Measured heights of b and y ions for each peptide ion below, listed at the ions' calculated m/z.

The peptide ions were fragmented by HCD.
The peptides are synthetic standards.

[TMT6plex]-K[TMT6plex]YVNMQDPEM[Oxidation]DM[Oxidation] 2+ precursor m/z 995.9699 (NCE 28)
166.053: 2 "y1",
281.080: 5 "y2",
428.116: 11 "y3",
587.428: 8 "b1",
611.855: 5 "b6^2",
654.211: 53 "y5",
669.368: 100 "b7^2",
717.894: 3 "b8^2",
750.491: 4 "b2",
769.238: 8 "y6",
782.416: 20 "b9^2",
849.560: 8 "b3",
855.933: 13 "b10^2",
897.296: 1 "y7",
913.447: 32 "b11^2",
963.603: 5 "b4",
1028.337: 1 "y8",
1094.643: 6 "b5",
1222.702: 12 "b6",
1337.729: 45 "b7",
1563.824: 3 "b9"

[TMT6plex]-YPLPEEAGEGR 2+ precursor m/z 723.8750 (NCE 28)
175.119: 5 "y1",
232.140: 25 "y2",
393.234: 100 "b1",
418.204: 2 "y4",
422.693: 3 "y8^2",
489.242: 17 "y5",
527.762: 2 "y10^2",
603.370: 18 "b3",
618.284: 9 "y6",
829.466: 6 "b5",
844.380: 13 "y8",
957.464: 2 "y9",
958.508: 7 "b6",
1029.545: 2 "b7",
1054.516: 61 "y10",
1086.567: 2 "b8",
1215.609: 8 "b9",
1272.631: 2 "b10"

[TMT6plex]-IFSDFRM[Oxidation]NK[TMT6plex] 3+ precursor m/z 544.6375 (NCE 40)
343.254: 30 "b1",
376.276: 14 "y1",
470.765: 9 "y5^2",
490.323: 32 "b2",
498.279: 4 "b6^2",
577.355: 11 "b3",
637.354: 1 "y3",
692.382: 100 "b4",
839.450: 7 "b5",
1055.551: 1 "y6"

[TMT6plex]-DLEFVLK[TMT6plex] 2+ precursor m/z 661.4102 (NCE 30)
345.197: 92 "b1",
376.276: 90 "y1",
458.281: 52 "b2",
489.360: 88 "y2",
587.324: 100 "b3",
588.428: 53 "y3",
734.392: 62 "b4",
735.497: 82 "y4",
833.461: 80 "b5",
864.539: 44 "y5",
946.545: 46 "b6",
977.623: 48 "y6"

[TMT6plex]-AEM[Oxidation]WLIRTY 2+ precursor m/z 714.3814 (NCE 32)
182.081: 37 "y1",
283.129: 45 "y2",
301.207: 64 "b1",
430.250: 100 "b2",
439.230: 36 "y3",
552.314: 24 "y4",
573.321: 66 "b7^2",
577.285: 34 "b3",
623.844: 21 "b8^2",
665.398: 31 "y5",
763.365: 52 "b4",
851.477: 31 "y6",
876.449: 48 "b5",
998.513: 13 "y7",
1127.555: 9 "y8"

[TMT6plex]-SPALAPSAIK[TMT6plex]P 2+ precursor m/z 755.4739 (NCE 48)
116.071: 1 "y1",
317.202: 100 "b1",
414.255: 7 "b2",
473.328: 37 "y2",
485.292: 78 "b3",
586.413: 6 "y3",
597.376: 4 "y10^2",
598.376: 58 "b4",
657.450: 4 "y4",
669.413: 31 "b5",
744.482: 7 "y5",
766.466: 1 "b6",
841.534: 6 "y6",
853.498: 5 "b7",
912.572: 1 "y7",
924.535: 4 "b8",
1037.619: 1 "b9"

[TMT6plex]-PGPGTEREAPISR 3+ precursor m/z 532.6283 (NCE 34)
175.119: 100 "y1",
236.648: 21 "y4^2",
262.151: 9 "y2",
272.166: 4 "y5^2",
375.235: 4 "y3",
384.244: 28 "b2",
414.738: 64 "y7^2",
462.759: 43 "b7^2",
472.288: 60 "y4",
479.259: 7 "y8^2",
538.319: 19 "b4",
543.325: 46 "y5",
558.294: 2 "y10^2",
562.799: 65 "b9^2",
606.820: 13 "y11^2",
611.325: 15 "b10^2",
635.331: 11 "y12^2",
639.366: 15 "b5",
667.867: 55 "b11^2",
672.367: 28 "y6",
711.383: 63 "b12^2",
768.409: 18 "b6"

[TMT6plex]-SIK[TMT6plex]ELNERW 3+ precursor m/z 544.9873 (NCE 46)
205.097: 17 "y1",
317.202: 58 "b1",
361.198: 36 "y2",
394.276: 46 "b3^2",
430.286: 34 "b2",
458.797: 100 "b4^2",
490.241: 12 "y3",
515.339: 28 "b5^2",
572.361: 37 "b6^2",
602.338: 7 "y7^2",
604.284: 11 "y4",
636.882: 39 "b7^2",
717.368: 33 "y5",
846.410: 13 "y6"